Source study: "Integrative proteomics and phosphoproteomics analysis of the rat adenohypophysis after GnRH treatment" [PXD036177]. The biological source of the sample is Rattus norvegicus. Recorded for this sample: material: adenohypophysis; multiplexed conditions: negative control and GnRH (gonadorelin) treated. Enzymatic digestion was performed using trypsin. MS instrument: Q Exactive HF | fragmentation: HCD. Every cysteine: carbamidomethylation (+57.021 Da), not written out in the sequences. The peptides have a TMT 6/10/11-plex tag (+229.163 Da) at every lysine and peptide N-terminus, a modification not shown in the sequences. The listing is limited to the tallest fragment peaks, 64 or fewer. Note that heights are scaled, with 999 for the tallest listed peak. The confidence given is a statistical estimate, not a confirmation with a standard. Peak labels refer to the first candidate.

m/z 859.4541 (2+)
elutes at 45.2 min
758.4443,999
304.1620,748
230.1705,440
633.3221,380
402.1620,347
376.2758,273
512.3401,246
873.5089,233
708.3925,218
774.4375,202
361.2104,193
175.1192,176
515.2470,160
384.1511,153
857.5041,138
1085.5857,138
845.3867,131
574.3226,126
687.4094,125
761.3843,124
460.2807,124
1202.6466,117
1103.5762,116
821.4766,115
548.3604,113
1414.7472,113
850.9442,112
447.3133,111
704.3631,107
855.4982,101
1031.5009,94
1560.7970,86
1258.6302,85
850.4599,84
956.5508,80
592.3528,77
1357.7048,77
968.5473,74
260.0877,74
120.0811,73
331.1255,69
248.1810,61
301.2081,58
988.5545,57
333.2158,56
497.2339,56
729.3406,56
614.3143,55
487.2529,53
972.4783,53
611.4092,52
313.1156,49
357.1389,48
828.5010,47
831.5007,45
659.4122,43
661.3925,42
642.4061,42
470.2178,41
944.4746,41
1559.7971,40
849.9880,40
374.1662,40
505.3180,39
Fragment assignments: 175.12 is y1 +R, 304.16 is y2 +E, 633.32 is y5 +TID, 944.47 is y8 +VPD, 1031.50 is y9 +S, 1258.63 is y11 +NL, 1357.70 is y12 +V, 361.21 is b1 +M, 460.28 is b2 +V, 574.32 is b3 +N, 687.41 is b4 +L, 774.44 is b5 +S, 873.51 is b6 +V, 1085.59 is b8 +PD, 1414.75 is b11 +TID, 402.16 is y3-NH3, 515.25 is y4-NH3, 855.50 is b6-H2O, 333.22 is a1, 659.41 is a4, 850.94 is precursor-NH3++, 230.17 is tag ion
Likeliest peptide: MVNLSVPDTIDER (prob. 99%)
Residues the ladder does not order: P7-D8, T9-D11